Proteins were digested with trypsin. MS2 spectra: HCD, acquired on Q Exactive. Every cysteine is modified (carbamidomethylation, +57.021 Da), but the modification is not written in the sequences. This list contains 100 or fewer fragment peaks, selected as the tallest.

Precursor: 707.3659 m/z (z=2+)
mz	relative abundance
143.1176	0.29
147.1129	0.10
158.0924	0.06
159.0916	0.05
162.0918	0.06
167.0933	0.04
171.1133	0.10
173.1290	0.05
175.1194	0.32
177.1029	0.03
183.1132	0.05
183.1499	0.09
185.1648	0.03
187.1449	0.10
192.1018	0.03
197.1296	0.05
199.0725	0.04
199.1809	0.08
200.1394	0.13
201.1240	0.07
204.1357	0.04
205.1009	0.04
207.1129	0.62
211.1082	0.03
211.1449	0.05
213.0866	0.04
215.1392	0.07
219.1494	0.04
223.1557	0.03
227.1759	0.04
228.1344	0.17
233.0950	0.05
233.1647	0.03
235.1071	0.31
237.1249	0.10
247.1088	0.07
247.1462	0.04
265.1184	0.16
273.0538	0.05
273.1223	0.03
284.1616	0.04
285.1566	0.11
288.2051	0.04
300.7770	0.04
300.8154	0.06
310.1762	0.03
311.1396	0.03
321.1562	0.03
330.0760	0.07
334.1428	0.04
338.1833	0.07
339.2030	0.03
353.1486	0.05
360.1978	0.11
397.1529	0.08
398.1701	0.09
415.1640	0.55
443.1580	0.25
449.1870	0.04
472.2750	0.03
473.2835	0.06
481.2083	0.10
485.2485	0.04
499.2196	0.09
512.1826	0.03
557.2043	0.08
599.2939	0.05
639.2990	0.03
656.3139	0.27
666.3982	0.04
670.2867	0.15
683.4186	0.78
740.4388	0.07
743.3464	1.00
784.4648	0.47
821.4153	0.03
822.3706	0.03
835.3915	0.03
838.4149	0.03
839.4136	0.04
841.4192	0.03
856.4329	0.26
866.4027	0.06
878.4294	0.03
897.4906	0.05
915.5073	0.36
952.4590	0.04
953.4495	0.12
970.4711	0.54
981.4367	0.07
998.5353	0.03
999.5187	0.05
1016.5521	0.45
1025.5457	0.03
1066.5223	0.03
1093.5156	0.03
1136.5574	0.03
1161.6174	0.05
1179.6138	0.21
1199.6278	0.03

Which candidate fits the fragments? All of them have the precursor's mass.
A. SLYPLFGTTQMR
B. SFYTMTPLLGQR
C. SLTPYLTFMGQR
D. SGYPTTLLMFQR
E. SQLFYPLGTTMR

Candidate B: SFYTMTPLLGQR. Count of matched b and y ions: 2 for A, 11 for B, 3 for C, 1 for D and 1 for E.

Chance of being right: 0.99
Peaks accounted for: [(175.1194, "y1"), (360.1978, "y3"), (473.2835, "y4"), (683.4186, "y6"), (784.4648, "y7"), (915.5073, "y8"), (1016.5521, "y9"), (1179.6138, "y10"), (235.1071, "b2"), (398.1701, "b3"), (499.2196, "b4"), (158.0924, "y1-NH3"), (666.3982, "y6-NH3"), (897.4906, "y8-H2O"), (998.5353, "y9-H2O"), (999.5187, "y9-NH3"), (481.2083, "b4-H2O"), (207.1129, "a2"), (334.1428, "internal-TMT")]